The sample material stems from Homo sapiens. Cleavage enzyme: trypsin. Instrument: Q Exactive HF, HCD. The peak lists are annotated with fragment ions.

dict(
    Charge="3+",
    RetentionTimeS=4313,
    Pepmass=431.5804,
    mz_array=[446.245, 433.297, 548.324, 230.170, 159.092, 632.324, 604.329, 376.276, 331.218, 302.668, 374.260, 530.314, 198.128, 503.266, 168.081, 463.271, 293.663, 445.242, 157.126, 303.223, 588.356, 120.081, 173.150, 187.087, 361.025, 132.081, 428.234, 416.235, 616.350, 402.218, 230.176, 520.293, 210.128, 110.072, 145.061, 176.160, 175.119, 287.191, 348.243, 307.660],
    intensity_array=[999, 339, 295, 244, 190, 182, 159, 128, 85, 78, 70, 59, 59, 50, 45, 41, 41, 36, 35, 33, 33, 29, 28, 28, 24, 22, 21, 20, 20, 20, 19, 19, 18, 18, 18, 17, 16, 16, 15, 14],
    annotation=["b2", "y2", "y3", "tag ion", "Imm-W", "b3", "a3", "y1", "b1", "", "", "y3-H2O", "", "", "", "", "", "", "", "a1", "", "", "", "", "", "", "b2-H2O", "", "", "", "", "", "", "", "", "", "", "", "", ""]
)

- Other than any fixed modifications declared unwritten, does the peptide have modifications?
  Yes; a TMT 6/10/11-plex tag on the N-terminus and a TMT 6/10/11-plex tag on K7.

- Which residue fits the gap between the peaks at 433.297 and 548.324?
  It works out to 115.027, which fits aspartate (D) (residue mass 115.027).

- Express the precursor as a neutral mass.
  Evaluating 3 × (m/z − 1.00728) gives 1291.719 Da.

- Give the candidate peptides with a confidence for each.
  (tmt)-TDWLDGK(tmt)
Match confidence: confident

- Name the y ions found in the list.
  y1, y2 and y3.

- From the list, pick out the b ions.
  b1, b2 and b3.

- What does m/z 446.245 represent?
  The identity of the m/z 446.245 peak is b2: the first 2 residues (TD), charge 1+.